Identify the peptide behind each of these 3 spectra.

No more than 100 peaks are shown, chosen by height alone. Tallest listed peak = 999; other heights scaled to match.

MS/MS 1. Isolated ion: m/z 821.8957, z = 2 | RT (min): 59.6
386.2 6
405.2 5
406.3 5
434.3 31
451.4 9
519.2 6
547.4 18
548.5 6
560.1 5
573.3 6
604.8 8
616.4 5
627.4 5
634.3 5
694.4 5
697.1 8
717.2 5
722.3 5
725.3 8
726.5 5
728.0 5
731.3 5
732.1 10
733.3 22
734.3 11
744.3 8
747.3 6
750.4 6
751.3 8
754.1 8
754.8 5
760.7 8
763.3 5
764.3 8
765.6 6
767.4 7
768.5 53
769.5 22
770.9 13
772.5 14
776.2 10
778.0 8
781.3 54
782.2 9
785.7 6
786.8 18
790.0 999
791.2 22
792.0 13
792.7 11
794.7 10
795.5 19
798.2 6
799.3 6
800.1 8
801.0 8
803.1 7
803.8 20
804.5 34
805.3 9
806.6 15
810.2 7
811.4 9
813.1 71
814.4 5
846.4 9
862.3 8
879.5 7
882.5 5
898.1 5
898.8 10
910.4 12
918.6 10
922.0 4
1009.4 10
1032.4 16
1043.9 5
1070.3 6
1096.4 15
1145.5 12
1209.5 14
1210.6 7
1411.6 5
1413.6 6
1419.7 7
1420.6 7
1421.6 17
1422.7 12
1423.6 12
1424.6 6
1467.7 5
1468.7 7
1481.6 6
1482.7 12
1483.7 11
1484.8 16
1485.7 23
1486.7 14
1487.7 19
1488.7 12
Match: [TMTpro]-ELSM[Oxidation]EC[Carbamidomethyl]GLNNR (fairly high)
Monoisotopic mass: 1641.7775 Da
Share of listed intensity explained: 9%
Bonds covered: 3 of 10
Order not fixed by the main ion series: L2-M4, C6-R11
Explained peaks: 434.3 [b1], 733.3 [y6], 734.3 [y6 isotope], 781.3 [b4], 782.2 [b4 isotope], 813.1 [p-H2O++]

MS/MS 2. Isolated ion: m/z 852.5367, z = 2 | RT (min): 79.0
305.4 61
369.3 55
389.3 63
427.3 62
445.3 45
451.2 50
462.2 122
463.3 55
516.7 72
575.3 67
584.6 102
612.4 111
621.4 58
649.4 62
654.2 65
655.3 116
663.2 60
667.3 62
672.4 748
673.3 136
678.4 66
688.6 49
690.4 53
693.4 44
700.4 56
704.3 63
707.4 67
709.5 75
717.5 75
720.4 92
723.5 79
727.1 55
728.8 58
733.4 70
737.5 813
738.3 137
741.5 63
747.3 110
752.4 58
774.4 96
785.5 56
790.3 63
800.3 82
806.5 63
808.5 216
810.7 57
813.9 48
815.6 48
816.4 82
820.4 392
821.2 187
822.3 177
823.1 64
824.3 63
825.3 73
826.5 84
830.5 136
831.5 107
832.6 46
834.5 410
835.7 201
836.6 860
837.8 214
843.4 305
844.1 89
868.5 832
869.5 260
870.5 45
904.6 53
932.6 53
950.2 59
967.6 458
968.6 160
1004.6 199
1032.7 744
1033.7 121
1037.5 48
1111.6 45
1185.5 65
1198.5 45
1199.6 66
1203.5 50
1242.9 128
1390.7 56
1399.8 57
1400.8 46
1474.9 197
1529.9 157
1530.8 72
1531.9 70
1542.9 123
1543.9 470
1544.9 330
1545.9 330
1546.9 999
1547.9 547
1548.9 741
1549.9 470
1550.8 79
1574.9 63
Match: [TMTpro]-K[TMTpro]VPVPIGTER (high)
Monoisotopic mass: 1703.0591 Da
Share of listed intensity explained: 42%
Bonds covered: 6 of 9
Order not fixed by the main ion series: P3-V4, G7-E9
Explained peaks: 462.2 [y4], 575.3 [y5], 655.3 [y6-NH3], 672.4 [y6], 673.3 [y6 isotope], 709.5 [a1], 737.5 [b1], 738.3 [b1 isotope], 808.5 [a2], 836.6 [b2], 837.8 [b2 isotope], 843.4 [p-H2O++], 868.5 [y8], 869.5 [y8 isotope], 967.6 [y9], 968.6 [y9 isotope], 1004.6 [a4], 1032.7 [b4], 1033.7 [b4 isotope], 1242.9 [b6], 1529.9 [b9], 1530.8 [b9 isotope]

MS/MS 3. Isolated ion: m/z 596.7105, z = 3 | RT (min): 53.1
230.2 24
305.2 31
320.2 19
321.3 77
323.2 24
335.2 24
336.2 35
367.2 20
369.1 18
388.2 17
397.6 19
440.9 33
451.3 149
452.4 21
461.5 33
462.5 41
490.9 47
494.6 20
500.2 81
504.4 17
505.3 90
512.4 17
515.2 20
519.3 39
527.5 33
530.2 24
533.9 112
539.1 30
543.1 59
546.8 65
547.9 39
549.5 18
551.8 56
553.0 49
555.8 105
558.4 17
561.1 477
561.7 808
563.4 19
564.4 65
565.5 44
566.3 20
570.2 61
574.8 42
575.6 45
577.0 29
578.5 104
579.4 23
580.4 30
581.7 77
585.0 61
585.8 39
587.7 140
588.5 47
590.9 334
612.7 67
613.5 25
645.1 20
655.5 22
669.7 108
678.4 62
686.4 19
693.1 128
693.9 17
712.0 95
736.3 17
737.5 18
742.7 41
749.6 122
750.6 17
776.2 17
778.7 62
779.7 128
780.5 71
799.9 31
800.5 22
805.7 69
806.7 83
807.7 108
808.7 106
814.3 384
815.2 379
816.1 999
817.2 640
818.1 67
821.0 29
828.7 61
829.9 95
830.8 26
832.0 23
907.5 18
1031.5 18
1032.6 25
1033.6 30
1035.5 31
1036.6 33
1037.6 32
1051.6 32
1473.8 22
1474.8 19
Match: [TMTpro]-K[TMTpro]GSQTNLK[TMTpro] (fairly high)
Monoisotopic mass: 1787.1087 Da
Share of listed intensity explained: 14%
Bonds covered: 5 of 7
Order not fixed by the main ion series: G2-Q4
Explained peaks: 451.3 [y1], 452.4 [y1 isotope], 505.3 [b4++], 555.8 [b5++], 564.4 [y2], 590.9 [p-H2O+++], 669.7 [b7++], 678.4 [y3], 779.7 [y4], 780.5 [y4 isotope], 1051.6 [y7]

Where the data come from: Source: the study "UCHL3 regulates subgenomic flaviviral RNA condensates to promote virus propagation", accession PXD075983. Sample organism: Homo sapiens. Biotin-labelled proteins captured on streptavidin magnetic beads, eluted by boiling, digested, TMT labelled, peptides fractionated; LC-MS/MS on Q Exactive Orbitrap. Sample conditions: strain: HEK293; material: streptavidin pulldown of cell lysate; extract: biotinylated proteins (BASU proximity labelling, streptavidin enrichment); mixed conditions: ZIKV sfRNA-BoxB or control RNA motif, Zika virus or mock infection. The proteins had been digested by trypsin. Acquisition: CID on Q Exactive HF. Fragments were measured at unit resolution, so match them within 0.5 m/z.